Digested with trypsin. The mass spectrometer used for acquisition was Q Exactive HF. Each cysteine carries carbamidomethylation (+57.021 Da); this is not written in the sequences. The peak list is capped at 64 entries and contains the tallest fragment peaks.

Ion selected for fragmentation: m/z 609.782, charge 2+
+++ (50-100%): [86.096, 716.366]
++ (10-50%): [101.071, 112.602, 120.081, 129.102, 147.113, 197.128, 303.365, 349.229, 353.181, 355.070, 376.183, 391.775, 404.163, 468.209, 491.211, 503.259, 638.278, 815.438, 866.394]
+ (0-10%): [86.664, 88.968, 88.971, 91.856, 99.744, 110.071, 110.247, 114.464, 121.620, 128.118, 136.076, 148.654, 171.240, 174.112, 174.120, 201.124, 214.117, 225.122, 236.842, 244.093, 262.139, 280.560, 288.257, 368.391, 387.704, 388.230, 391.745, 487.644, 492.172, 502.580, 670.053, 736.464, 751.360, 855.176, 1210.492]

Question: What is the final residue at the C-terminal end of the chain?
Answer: Lysine, K.

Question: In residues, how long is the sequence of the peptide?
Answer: Its length is 10 residues.

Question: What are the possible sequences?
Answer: (pyro)-QLQDLFDNDK
Certainty: 0.99
Other candidates: none in contention

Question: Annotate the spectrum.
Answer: 86.096 L/I immonium, 101.071 Q immonium, 120.081 F immonium, 129.102 y_1-H2O, 147.113 y_1, 197.128 a_2, 225.122 b_2, 244.093 internal QD, 262.139 y_2, 353.181 b_3, 376.183 y_3, 468.209 b_4, 491.211 y_4, 492.172 internal FDND, 638.278 y_5, 751.360 y_6, 866.394 y_7

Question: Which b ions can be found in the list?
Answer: b2, b3 and b4.